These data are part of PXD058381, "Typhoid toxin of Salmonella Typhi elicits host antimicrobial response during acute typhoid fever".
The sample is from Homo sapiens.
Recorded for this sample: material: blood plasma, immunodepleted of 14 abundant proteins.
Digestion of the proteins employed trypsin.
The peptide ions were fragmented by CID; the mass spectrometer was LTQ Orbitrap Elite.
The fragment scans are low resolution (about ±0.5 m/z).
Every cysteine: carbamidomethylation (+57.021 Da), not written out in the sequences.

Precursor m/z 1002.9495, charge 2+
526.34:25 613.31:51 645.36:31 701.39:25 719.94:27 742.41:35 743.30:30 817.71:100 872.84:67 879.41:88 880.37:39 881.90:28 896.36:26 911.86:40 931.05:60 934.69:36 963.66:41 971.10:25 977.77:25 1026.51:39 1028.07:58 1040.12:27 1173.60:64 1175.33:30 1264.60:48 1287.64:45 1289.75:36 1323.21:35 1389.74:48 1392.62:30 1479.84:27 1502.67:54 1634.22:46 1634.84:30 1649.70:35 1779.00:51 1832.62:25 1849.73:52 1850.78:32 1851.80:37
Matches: {"SGVQMNTNFFHESGLEAH": "confident, 99%"}
Precursor mass error: +2.4 ppm
Bonds covered: 12 of 17
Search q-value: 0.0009
Source protein: Apolipoprotein B-100 (APOB, P04114)
Species: Homo sapiens
Specificity: one end was not made by the enzyme
Order not fixed by the main ion series: S1-G2, V3-Q4, N6-T7, G14-L15, E16-A17
Fragment annotation: 526.34 -> y5, 613.31 -> y6, 701.39 -> b7-NH3, 742.41 -> y7, 817.71 -> y14++, 879.41 -> y8, 880.37 -> y8 13C, 931.05 -> y16++, 1026.51 -> y9, 1173.60 -> y10, 1287.64 -> y11, 1392.62 -> b12, 1479.84 -> b13, 1502.67 -> y13, 1649.70 -> b15, 1849.73 -> b17, 1850.78 -> b17 13C